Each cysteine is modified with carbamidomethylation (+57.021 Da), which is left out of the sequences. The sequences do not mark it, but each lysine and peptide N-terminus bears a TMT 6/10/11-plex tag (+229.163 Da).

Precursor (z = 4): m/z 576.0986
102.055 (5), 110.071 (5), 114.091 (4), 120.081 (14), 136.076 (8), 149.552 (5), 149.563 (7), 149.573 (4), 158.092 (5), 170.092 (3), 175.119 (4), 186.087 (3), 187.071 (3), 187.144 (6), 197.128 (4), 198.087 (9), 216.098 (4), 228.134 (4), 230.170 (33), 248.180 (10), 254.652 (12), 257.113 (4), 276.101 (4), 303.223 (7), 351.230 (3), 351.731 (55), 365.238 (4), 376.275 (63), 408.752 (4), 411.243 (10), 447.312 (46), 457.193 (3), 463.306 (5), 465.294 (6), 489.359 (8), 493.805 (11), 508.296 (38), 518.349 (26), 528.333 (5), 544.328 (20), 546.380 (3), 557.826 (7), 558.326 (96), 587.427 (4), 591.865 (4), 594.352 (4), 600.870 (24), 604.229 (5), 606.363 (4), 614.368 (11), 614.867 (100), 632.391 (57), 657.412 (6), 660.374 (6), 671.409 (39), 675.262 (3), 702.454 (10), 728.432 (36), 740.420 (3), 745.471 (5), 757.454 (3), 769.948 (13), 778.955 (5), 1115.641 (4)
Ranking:
1) KN(+0.98)NLGELINTLNAAK	very strong, 99%
Mods: deamidation on N2; Share of listed intensity explained: 70%; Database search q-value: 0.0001; Order not fixed by the main ion series: none
Fragment assignments:
mz,ion
376.28,y1 +K
447.31,y2 +A
518.35,y3 +A
632.39,y4 +N
745.47,y5 +L
587.43,b1 +K
702.45,b2 +N(+0.98)
351.73,b2^2
408.75,b3^2 +N
465.29,b4^2 +L
493.81,b5^2 +G
1115.64,b6 +E
558.33,b6^2
614.87,b7^2 +L
671.41,b8^2 +I
728.43,b9^2 +N
778.96,b10^2 +T
769.95,b10-H2O^2
158.09,int NA-CO
186.09,int NA
187.07,int GE
198.09,int NT-H2O
216.10,int NT
228.13,int NL
102.06,imm E
230.17,whole tag

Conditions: The sample comes from Sus scrofa domesticus. Proteins were digested with trypsin. MS instrument: Orbitrap Fusion | fragmentation: HCD.